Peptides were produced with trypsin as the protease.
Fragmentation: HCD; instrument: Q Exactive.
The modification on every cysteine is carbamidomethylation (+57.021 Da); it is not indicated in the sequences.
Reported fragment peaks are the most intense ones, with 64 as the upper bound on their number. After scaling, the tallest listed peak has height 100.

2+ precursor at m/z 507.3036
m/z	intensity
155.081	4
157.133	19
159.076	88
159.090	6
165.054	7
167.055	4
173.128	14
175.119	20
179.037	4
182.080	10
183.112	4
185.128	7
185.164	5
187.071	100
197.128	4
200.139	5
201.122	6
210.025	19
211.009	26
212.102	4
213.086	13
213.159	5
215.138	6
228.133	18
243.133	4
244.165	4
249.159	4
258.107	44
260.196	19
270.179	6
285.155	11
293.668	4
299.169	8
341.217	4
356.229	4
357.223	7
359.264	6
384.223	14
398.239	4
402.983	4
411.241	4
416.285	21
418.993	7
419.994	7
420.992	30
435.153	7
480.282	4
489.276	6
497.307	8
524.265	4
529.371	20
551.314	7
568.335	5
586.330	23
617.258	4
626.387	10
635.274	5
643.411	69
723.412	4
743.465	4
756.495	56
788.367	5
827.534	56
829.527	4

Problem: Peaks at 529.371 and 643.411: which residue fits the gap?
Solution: gap=114.040; residue=asparagine (N); residue mass=114.043

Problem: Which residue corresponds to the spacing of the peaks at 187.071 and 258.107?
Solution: They sit 71.036 apart, and that matches alanine (A) (residue mass 71.037).

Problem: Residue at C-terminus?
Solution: Lysine, symbol K.

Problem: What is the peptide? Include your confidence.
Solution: DAALNLGVLK
Probability: 99%

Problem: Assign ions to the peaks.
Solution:
* 187.071 = b2
* 159.076 = a2
* 643.411 = y6
* 756.495 = y7
* 827.534 = y8
* 258.107 = b3
* 416.285 = y4
* 529.371 = y5
* 157.133 = AL-CO internal
* 260.196 = y2
* 228.133 = LN internal
* 384.223 = NLGV internal
* 285.155 = NLG internal
* 626.387 = y6-NH3
* 299.169 = ALN internal
* 185.128 = AL internal
* 359.264 = y3
* 270.179 = LGV internal
* 185.164 = VL-CO internal
* 213.159 = VL internal
* 200.139 = LN-CO internal
* 341.217 = LNL internal
* 398.239 = LNLG internal

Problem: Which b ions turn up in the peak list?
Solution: b2 and b3.